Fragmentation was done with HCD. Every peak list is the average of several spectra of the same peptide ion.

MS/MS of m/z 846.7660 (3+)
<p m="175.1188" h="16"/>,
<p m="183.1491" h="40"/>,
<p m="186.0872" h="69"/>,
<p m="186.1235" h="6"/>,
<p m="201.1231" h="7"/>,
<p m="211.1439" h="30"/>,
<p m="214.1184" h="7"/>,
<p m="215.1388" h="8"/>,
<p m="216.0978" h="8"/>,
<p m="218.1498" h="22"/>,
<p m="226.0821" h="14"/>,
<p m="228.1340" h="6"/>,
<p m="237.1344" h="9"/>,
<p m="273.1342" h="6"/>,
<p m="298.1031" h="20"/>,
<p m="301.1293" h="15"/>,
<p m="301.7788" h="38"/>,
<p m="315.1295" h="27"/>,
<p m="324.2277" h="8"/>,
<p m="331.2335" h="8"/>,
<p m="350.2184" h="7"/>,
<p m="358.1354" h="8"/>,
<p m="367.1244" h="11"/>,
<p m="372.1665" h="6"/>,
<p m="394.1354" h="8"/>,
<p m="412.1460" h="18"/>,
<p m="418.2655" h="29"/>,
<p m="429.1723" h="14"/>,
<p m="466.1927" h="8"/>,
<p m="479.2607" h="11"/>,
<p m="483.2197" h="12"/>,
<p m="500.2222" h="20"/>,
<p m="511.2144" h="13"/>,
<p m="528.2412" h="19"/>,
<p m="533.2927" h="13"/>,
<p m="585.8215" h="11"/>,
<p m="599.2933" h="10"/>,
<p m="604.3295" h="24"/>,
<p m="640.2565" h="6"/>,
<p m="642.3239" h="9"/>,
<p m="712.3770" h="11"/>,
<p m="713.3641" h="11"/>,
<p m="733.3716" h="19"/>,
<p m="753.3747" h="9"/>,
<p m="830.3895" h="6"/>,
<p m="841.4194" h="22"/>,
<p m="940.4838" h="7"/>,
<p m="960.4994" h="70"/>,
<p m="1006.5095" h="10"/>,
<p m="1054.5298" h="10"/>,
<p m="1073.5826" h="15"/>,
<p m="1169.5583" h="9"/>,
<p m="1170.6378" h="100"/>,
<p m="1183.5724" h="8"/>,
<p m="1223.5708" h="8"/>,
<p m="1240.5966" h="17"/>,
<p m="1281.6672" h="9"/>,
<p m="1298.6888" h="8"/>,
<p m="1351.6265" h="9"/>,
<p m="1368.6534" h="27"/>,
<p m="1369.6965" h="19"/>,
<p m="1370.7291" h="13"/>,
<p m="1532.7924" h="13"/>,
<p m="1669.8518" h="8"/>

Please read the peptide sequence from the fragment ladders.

In neutral form, the 3+ precursor at m/z 846.7660 has a mass of 2537.276 Da.

y-ion series, C-terminus onward, starting at 19.018 (water plus a proton):
y2 218.1498: +199.1320 = possibly A + K
y3 331.2335: +113.0837 = L/I
y4 418.2655: +87.0320 = S
y5 533.2927: +115.0272 = D
y6 604.3295: +71.0368 = A
y7 733.3716: +129.0421 = E
y9 960.4994: +227.1278 = possibly A + R, or L/I + N, or Q + V
y10 1073.5826: +113.0832 = L/I
y11 1170.6378: +97.0552 = P
y12 1298.6888: +128.0510 = Q
y14 1532.7924: +234.1036 = possibly A + Y, or F + S, or H + P
y15 1669.8518: +137.0594 = H
Whole peptide (MH+) minus the last y ion: 868.43 = a stretch of undetermined residues

Take a proton (1.007) as the start and read the b series from the N-terminus:
b2 186.0872: +185.0799 = possibly A + N, or G + Q
b3 315.1295: +129.0423 = E
b4 429.1723: +114.0428 = N
b5 528.2412: +99.0689 = V
b(n) 1169.5583: +641.3171 = a stretch of undetermined residues
b(n) 1240.5966: +71.0383 = A
b(n) 1368.6534: +128.0568 = Q

Given the precursor mass, the b ion at 528.2412 and the y ion at 1669.8518 break bonds that are 341.20 apart: a stretch of undetermined residues
Given the precursor mass, the b ion at 1169.5583 and the y ion at 1532.7924 break bonds that are 163.06 apart: Y

So far the sequence reads <185.0799>ENV<341.20>HYAQPL<227.1278>EADSL<199.1320>, with masses in place of the unread parts. I and L are not distinguished.

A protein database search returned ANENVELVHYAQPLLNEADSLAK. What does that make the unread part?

Gap 185.0799 -> AN (185.080)
Gap 341.20 -> ELV (341.195)
Gap 227.1278 -> LN (227.127)
Gap 199.1320 -> AK (199.132)
Calculated mass 2537.276 Da; observed 2537.276 Da.

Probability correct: 99%
Annotated peaks: {"218.15": "y2", "331.23": "y3", "418.27": "y4", "533.29": "y5", "604.33": "y6", "733.37": "y7", "960.50": "y9", "1073.58": "y10", "1170.64": "y11", "585.82": "y11++", "1298.69": "y12", "1532.79": "y14", "1669.85": "y15", "186.09": "b2", "315.13": "b3", "429.17": "b4", "528.24": "b5", "1169.56": "b10", "1240.60": "b11", "1368.65": "b12", "201.12": "y2-NH3", "830.39": "y8-NH3", "1281.67": "y12-NH3", "298.10": "b3-NH3", "412.15": "b4-NH3", "511.21": "b5-NH3", "640.26": "b6-NH3", "1223.57": "b11-NH3", "1351.63": "b12-NH3", "183.15": "internal-PL-CO", "186.12": "internal-NV-CO", "211.14": "internal-PL", "214.12": "internal-NV", "228.13": "internal-LN", "237.13": "internal-VH", "273.13": "internal-HY-CO", "301.13": "internal-HY", "324.23": "internal-PLL", "350.22": "internal-LVH", "358.14": "internal-NEN", "372.17": "internal-HYA", "479.26": "internal-ELVH", "500.22": "internal-HYAQ"}